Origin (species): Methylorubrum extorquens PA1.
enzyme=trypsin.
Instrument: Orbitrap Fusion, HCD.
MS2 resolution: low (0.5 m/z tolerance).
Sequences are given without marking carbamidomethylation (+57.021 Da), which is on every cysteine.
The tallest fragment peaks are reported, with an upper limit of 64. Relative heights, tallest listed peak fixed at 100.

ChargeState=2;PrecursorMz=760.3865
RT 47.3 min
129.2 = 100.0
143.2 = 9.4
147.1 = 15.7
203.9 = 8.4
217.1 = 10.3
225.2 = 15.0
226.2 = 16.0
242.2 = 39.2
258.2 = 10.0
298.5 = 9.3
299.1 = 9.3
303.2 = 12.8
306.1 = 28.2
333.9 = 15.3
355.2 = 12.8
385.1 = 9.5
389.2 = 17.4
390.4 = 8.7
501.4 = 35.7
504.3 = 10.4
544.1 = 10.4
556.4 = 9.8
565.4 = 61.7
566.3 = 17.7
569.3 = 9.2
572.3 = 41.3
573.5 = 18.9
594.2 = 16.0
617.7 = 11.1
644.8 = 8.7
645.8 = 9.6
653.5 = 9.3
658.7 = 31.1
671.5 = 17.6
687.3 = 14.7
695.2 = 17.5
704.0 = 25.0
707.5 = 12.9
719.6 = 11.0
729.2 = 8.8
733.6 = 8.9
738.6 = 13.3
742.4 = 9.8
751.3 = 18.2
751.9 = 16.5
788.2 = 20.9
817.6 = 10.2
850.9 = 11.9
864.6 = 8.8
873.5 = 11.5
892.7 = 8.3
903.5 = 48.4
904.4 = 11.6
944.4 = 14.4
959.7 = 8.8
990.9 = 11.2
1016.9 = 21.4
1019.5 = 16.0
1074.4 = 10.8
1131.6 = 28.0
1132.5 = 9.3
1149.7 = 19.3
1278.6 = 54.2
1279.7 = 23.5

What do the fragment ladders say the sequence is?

Charge 2+ and m/z 760.3865 put the neutral mass of the precursor at 1518.758 Da.

y series, read from the C-terminus, beginning at water plus a proton (19.018):
y1 147.1: +128.1 = K/Q
y? 501.4: +354.3 = a gap, not read here
y? 572.3: +70.9 = A
y? 687.3: +115.0 = D
y? 788.2: +100.9 = T
y? 903.5: +115.3 = D
y? 1131.6: +228.1 = a gap, perhaps D + L/I, or E + V, or M + P, or N + N
y? 1278.6: +147.0 = F
Between the last y ion and the whole peptide (MH+): 241.2 = a gap, perhaps K/Q + L/I

b series, N-terminal end first, starting from the mass of a proton (1.007):
b2 242.2: +241.2 = a gap, perhaps K/Q + L/I
b3 389.2: +147.0 = F
b4 504.3: +115.1 = D
b? 1019.5: +515.2 = a gap, not read here

Joining the ladders at b 504.3 and y 903.5: 113.0 = L/I

Together the steps give {241.2}FDLDTDA{354.3}(K/Q), with each open stretch written as its mass. Read L as L or I.

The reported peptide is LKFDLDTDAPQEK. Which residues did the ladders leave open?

- LK: calculated 241.179, observed 241.2
- PQE: calculated 354.154, observed 354.3
Total: 1518.757 Da calculated, 1518.758 Da from the precursor.

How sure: 0.99
Matched peaks: 129.2 [y1-H2O]; 1278.6 [y11]; 903.5 [y8]; 572.3 [y5]; 242.2 [b2]; 501.4 [y4]; 1131.6 [y10]; 704.0 [y12^2+]; 1279.7 [y11 isotope]; 788.2 [y7]; 751.3 [p-H2O^2+]; 389.2 [b3]; 1019.5 [b9]; 147.1 [y1]; 225.2 [b2-NH3]; 687.3 [y6]; 904.4 [y8 isotope]; 504.3 [b4]; 258.2 [y2-H2O]; 1132.5 [y10 isotope]